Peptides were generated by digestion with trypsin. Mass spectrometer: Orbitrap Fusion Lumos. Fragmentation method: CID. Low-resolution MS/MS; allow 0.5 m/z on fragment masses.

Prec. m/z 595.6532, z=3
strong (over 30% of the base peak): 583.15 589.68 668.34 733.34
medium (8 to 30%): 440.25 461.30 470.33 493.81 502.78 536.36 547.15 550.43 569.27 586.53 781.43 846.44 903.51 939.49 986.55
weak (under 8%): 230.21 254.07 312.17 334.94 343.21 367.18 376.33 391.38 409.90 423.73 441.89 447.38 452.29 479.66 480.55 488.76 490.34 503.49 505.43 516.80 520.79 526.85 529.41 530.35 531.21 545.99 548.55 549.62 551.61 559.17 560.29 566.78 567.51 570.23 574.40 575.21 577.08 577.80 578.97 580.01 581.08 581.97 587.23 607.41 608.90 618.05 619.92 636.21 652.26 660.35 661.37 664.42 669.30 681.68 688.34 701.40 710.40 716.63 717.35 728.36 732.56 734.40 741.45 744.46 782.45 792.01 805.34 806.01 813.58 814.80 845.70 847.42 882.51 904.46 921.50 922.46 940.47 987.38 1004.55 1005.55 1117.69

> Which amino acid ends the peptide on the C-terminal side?
R, that is, arginine.

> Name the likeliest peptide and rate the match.
(tmt)-TSEWIGTLVEQHR (high, 99%)

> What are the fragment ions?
{"312.17": "y2", "440.25": "y3", "569.27": "y4", "668.34": "y5", "781.43": "y6", "882.51": "y7", "939.49": "y8", "470.33": "y8^2", "526.85": "y9^2", "619.92": "y10^2", "547.15": "b3", "733.34": "b4", "846.44": "b5", "903.51": "b6", "1004.55": "b7", "502.78": "b7^2", "1117.69": "b8", "461.30": "y8-H2O^2", "986.55": "b7-H2O", "493.81": "b7-H2O^2", "550.43": "b8-H2O^2", "589.68": "precursor-H2O^3", "570.23": "y4 M+1", "669.30": "y5 M+1", "734.40": "b4 M+1", "782.45": "y6 M+1", "847.42": "b5 M+1", "904.46": "b6 M+1", "940.47": "y8 M+1", "987.38": "b7-H2O M+1", "1005.55": "b7 M+1"}

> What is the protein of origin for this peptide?
3 beta-hydroxysteroid dehydrogenase/Delta 5-->4-isomerase type 1 (Hsd3b1, P22071), residues 353 to 365; it is shared, with other genes numbering 6.

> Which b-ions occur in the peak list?
b3, b4, b5, b6, b7 and b8.

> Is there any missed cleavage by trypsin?
Zero.

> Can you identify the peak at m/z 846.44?
Assignment for m/z 846.44: b5, i.e. the first 5 residues (TSEWI), charge 1+.